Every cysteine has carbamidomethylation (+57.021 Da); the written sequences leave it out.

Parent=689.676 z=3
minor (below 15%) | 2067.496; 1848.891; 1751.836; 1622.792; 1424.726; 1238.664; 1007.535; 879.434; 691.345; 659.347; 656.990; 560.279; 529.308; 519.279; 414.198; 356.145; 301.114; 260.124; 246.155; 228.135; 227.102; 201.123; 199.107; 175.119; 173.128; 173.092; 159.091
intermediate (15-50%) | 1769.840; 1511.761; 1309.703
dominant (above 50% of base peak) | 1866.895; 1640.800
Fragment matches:
175.119	y1
529.308	y5
1238.664	y10
1309.703	y11
1424.726	y12
1511.761	y13
1640.800	y14
1769.840	y15
1866.895	y16
201.123	b2
1622.792	y14-H2O
1751.836	y15-H2O
1848.891	y16-H2O
173.128	a2
199.107	internal-TP
227.102	internal-PE
228.135	internal-QV
356.145	internal-PEE
Sequence: VTPEESDAYYQVRPLGSR
Posterior probability: 0.99
Chemical formula: C90H139N25O31
Monoisotopic mass: 2066.0069 Da
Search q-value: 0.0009
Observed mass: 2066.006 Da

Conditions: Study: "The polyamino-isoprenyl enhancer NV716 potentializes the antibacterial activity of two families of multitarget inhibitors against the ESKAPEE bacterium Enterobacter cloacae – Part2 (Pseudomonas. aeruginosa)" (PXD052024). Origin (species): Pseudomonas aeruginosa BWHPSA046. Sample details: strain: PAO1; material: total cell lysate; extract: streptavidin enrichment of desthiobiotin-clicked proteins. The sample was digested using trypsin. Spectra were acquired on Q Exactive Plus. These are deconvoluted peaks, so an ion of higher charge, the precursor included, can appear at its 1+ m/z.